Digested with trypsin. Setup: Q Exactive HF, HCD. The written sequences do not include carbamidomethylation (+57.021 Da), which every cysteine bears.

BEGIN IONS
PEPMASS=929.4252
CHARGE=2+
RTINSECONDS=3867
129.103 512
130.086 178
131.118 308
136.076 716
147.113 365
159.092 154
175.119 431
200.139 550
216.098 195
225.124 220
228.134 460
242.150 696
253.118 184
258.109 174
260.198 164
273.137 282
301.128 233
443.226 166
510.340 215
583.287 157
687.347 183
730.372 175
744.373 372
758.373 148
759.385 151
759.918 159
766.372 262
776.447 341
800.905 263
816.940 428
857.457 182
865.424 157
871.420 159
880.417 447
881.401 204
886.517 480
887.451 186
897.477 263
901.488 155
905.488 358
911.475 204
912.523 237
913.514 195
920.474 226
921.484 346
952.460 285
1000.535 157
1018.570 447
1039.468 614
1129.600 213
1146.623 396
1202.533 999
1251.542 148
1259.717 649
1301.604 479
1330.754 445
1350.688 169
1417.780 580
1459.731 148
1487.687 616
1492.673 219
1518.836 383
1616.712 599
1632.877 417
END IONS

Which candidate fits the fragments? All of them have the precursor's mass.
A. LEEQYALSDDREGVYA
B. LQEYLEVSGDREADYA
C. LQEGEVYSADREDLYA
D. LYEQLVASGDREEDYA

Option C. The b and y ions that match come to 1 for A, 4 for B, 9 for C and 1 for D.

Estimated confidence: 99%
Interpreted peaks: 253.118 is y2, 766.372 is y6, 881.401 is y7, 1039.468 is y9, 1202.533 is y10, 1301.604 is y11, 1616.712 is y14, 242.150 is b2, 1492.673 is b13, 225.124 is b2-NH3, 136.076 is imm Y